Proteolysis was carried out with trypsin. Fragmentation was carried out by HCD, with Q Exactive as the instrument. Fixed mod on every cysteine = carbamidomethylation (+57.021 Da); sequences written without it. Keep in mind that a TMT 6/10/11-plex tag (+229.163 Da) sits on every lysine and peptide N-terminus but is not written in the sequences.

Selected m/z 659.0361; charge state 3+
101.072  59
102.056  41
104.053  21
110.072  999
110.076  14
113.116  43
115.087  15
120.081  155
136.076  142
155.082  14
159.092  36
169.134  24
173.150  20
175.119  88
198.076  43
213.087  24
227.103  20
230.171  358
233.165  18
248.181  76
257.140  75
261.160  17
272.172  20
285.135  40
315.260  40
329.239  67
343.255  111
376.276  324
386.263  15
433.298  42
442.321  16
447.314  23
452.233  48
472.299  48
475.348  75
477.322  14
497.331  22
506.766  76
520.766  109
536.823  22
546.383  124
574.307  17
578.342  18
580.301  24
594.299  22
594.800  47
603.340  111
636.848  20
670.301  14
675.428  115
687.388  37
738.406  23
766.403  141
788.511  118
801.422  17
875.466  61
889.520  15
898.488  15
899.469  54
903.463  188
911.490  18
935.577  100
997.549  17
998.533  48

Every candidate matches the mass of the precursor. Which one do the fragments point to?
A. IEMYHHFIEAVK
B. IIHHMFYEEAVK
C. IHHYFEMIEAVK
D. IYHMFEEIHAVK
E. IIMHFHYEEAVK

A.

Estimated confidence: 99%
Annotation: H immonium at 110.072, whole tag at 230.171, y1 at 376.276, b5 at 903.463, F immonium at 120.081, Y immonium at 136.076, b4 at 766.403, y3 at 546.383, y5 at 788.511, y4 at 675.428, b3 at 603.340, b1 at 343.255, b6++ at 520.766, y6 at 935.577, y2 at 475.348, internal HF-CO at 257.140, a5 at 875.466, b5++ at 452.233, b2 at 472.299, E immonium at 102.056, internal HF at 285.135, a1 at 315.260, a4 at 738.406, y7++ at 536.823, b7++ at 594.299, M immonium at 104.053, internal FI-CO at 233.165, internal FI at 261.160